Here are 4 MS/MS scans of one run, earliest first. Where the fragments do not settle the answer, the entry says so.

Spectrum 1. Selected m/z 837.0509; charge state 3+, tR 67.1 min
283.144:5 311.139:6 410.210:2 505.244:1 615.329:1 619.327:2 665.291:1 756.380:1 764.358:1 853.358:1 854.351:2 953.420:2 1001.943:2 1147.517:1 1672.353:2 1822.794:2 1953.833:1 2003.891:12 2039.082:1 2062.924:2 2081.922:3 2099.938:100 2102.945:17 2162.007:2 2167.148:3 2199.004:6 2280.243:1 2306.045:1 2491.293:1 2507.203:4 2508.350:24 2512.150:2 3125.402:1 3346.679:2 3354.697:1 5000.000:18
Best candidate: FYVPPGDVDSDAVEDFHQNVMK
Probability correct: 90%
Order not shown by the fragments: F1-Y2, G6-V13, E14-F16, Q18-K22
Peak labels: 619.327 y5, 756.380 y6, 1147.517 y9, 953.420 y17²⁺, 1001.943 y18²⁺, 2099.938 y19, 2199.004 y20, 311.139 b2, 410.210 b3, 2081.922 y19-H2O, 283.144 a2

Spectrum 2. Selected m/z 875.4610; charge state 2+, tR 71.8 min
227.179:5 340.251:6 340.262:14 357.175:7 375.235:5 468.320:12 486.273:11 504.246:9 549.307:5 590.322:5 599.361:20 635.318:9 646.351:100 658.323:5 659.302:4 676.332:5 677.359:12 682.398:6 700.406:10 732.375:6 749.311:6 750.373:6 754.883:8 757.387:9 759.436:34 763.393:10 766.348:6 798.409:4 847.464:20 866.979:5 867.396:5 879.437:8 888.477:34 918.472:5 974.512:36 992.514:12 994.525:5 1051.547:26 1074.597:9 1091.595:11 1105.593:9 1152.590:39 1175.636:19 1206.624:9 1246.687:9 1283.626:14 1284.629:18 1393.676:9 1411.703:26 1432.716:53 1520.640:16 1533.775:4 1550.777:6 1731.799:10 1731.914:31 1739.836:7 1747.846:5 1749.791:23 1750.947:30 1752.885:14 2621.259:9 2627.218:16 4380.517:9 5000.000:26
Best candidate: DQLFATVQGISGTGSLR
Probability correct: 90%
Order not shown by the fragments: D1-L3, V7-Q8, G9-I10, G12-G14, S15-R17
Peak labels: 375.235 y3, 590.322 y6, 677.359 y7, 847.464 y9, 1074.597 y11, 1175.636 y12, 1246.687 y13, 357.175 b3, 504.246 b4, 676.332 b6, 658.323 b6-H2O, 659.302 b6-NH3, 757.387 b7-H2O

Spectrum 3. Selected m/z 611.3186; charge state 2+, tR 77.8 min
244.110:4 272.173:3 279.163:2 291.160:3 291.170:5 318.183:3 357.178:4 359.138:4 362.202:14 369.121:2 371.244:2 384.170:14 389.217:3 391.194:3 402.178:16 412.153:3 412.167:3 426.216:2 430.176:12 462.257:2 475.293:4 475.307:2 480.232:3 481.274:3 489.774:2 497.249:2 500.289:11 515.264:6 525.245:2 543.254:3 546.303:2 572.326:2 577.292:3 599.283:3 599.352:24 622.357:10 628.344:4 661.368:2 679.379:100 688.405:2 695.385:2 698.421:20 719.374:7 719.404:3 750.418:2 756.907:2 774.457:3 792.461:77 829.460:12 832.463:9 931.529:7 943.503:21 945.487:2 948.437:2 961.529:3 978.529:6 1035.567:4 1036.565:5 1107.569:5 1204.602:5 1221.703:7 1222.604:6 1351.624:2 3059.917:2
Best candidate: ADGWLGFLAGSK
Probability correct: 99%
Order not shown by the fragments: A1-D2, G10-K12
Peak labels: 291.170 y3, 362.202 y4, 475.293 y5, 622.357 y6, 679.379 y7, 792.461 y8, 978.529 y9, 489.774 y9²⁺, 1035.567 y10, 430.176 b4, 543.254 b5, 661.368 y7-H2O, 774.457 y8-H2O, 961.529 y9-NH3, 412.167 b4-H2O, 525.245 b5-H2O, 402.178 a4, 515.264 a5, 244.110 GW internal, 318.183 LGF internal, 359.138 DGW internal, 389.217 GFLA internal, 1036.565 y10+i

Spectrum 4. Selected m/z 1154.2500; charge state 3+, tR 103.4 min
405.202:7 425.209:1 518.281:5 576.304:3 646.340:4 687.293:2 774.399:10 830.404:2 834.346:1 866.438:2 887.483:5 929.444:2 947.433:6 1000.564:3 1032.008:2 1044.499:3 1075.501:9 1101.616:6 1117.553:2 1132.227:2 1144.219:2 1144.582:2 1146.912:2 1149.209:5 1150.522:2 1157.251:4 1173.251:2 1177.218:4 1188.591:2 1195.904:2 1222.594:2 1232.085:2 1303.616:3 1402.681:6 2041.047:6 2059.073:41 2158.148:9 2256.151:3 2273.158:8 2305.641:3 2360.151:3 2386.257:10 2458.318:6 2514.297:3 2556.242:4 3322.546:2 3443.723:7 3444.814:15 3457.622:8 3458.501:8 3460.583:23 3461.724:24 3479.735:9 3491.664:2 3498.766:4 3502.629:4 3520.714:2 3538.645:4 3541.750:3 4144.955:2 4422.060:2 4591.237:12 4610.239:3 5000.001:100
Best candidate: LFDDIDDIQLDVPNVYEQLQTLLKQLEDK
Probability correct: 60%
Runners-up: none of these (40%)
Peak labels: 2059.073 y17, 2158.148 y18, 2273.158 y19, 2386.257 y20, 2514.297 y21, 834.346 b7, 947.433 b8, 1075.501 b9, 1188.591 b10, 1303.616 b11, 1402.681 b12, 2041.047 y17-H2O, 2256.151 y19-NH3, 929.444 b8-H2O

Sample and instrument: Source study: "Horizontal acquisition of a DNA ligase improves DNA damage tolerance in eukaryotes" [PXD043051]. In terms of species, the sample is from Adineta vaga. Sample conditions: material: whole animal soluble protein extract. The digestion used trypsin. Data acquired on timsTOF Pro.